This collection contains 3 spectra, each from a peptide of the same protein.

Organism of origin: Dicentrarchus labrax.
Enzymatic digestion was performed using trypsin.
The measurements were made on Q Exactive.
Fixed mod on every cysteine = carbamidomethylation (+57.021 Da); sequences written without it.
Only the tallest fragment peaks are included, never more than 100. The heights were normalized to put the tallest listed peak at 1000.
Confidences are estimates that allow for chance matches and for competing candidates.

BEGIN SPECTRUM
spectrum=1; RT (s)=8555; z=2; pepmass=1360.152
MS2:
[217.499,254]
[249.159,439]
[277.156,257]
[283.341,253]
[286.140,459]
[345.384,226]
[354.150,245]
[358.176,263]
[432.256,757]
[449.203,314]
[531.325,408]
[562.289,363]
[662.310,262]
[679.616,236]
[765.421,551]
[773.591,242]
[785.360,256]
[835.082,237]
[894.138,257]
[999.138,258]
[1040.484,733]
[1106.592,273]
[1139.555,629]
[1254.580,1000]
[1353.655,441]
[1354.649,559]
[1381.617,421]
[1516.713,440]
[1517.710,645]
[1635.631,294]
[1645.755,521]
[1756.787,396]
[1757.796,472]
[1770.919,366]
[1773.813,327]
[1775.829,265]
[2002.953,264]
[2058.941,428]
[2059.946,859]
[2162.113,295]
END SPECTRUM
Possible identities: {"IYVEGVGEVQEYVDVCDYAVGLSR": "confident"}
Explained peaks: 432.256: y4, 531.325: y5, 765.421: y7, 1040.484: y9, 1139.555: y10, 1254.580: y11, 1353.655: y12, 1516.713: y13, 1645.755: y14, 1773.813: y15, 2058.941: y18, 277.156: b2, 562.289: b5, 1756.787: y15-NH3, 249.159: a2, 286.140: int. VEG, 449.203: int. YVEG, 1354.649: y12 isotope, 1517.710: y13 isotope, 1757.796: y15-NH3 isotope, 2059.946: y18 isotope

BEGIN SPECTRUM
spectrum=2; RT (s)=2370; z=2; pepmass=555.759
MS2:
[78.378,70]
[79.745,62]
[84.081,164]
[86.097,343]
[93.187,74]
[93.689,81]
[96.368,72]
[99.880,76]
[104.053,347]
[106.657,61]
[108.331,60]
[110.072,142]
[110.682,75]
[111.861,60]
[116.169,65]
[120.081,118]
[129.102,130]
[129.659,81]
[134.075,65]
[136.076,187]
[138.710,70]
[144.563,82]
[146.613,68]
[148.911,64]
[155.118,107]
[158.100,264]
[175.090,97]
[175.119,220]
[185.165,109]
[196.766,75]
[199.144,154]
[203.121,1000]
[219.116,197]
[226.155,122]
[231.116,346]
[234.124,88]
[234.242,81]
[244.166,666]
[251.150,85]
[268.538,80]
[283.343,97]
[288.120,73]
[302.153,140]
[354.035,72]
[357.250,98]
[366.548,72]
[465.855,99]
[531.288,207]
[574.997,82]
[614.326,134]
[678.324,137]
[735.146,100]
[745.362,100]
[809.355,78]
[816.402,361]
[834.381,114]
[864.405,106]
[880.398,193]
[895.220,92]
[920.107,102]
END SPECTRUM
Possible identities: {"MVAMM(ox)VQER": "confident"}
Explained peaks: 175.119: y1, 531.288: y4, 678.324: y5, 880.398: y7, 231.116: b2, 302.153: b3, 614.326: y5-CH4SO, 745.362: y6-CH4SO, 816.402: y7-CH4SO, 203.121: a2, 104.053: M immonium

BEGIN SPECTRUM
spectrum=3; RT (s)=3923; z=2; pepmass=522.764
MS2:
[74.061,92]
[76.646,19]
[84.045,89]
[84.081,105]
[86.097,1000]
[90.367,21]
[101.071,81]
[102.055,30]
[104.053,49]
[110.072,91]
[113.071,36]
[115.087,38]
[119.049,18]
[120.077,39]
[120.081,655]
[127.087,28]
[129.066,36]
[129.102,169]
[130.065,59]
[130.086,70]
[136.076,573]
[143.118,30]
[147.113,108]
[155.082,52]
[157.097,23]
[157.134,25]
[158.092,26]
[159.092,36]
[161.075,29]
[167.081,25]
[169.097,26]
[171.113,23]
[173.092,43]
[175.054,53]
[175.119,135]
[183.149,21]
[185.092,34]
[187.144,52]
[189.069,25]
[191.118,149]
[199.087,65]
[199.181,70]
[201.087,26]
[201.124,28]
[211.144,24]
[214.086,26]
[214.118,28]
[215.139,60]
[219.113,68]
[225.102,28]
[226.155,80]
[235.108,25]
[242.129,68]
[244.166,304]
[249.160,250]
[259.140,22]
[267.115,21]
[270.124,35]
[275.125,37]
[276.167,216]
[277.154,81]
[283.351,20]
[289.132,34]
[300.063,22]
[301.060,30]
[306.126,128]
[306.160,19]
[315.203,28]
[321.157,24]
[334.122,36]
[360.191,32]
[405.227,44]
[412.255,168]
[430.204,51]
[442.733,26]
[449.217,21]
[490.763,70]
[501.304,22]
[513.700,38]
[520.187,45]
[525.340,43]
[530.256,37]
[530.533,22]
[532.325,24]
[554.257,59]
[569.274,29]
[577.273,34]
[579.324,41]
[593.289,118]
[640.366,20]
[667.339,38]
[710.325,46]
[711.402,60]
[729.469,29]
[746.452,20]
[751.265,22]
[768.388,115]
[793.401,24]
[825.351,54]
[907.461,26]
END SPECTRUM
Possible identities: {"M(ox)WADIPAPK": "confident"}
Explained peaks: 147.113: y1, 244.166: y2, 315.203: y3, 412.255: y4, 525.340: y5, 640.366: y6, 711.402: y7, 334.122: b2, 520.187: b4, 129.102: y1-H2O, 130.086: y1-NH3, 226.155: y2-H2O, 270.124: b2-CH4SO, 569.274: b5-CH4SO, 306.126: a2, 490.763: precursor-CH4SO 2+, 84.081: K-NH3 immonium, 86.097: L/I immonium, 104.053: M immonium, 159.092: W immonium

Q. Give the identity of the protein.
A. Alpha-aminoadipic semialdehyde dehydrogenase (aldh7a1, A0A8P4GDB5).

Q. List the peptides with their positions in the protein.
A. MWADIPAPK (104-112), IYVEGVGEVQEYVDVCDYAVGLSR (142-165), MVAMMVQER (284-292).

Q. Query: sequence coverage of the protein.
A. They account for 42 of the protein's 542 residues (8%).